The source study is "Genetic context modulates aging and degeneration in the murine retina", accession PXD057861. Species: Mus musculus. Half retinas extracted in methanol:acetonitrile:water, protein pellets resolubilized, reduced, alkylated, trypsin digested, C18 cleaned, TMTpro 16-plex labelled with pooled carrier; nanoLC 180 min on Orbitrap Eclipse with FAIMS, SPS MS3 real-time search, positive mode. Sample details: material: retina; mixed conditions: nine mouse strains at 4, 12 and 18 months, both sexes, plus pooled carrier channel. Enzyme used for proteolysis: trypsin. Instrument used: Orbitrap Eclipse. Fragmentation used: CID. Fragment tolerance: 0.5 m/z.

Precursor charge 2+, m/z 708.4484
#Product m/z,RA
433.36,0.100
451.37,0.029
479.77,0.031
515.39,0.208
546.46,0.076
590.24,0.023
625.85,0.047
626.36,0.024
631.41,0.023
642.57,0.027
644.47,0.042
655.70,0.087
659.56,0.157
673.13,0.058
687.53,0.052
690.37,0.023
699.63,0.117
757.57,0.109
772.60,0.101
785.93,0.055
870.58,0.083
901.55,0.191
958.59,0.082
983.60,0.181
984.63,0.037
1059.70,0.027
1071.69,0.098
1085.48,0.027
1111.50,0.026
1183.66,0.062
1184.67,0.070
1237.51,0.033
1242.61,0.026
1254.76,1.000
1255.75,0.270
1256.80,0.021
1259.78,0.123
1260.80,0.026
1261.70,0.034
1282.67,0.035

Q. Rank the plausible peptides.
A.
- [TMTpro]-QLILEGLLGR | very strong

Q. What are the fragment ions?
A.
  515.39 y5+
  644.47 y6+
  757.57 y7+
  870.58 y8+
  983.60 y9+
  433.36 b1+
  546.46 b2+
  659.56 b3+
  772.60 b4+
  901.55 b5+
  958.59 b6+
  1071.69 b7+
  1184.67 b8+
  626.36 y6-H2O+
  642.57 b3-NH3+
  631.41 a3+
  699.63 parent-H2O++
  984.63 y9+ isotope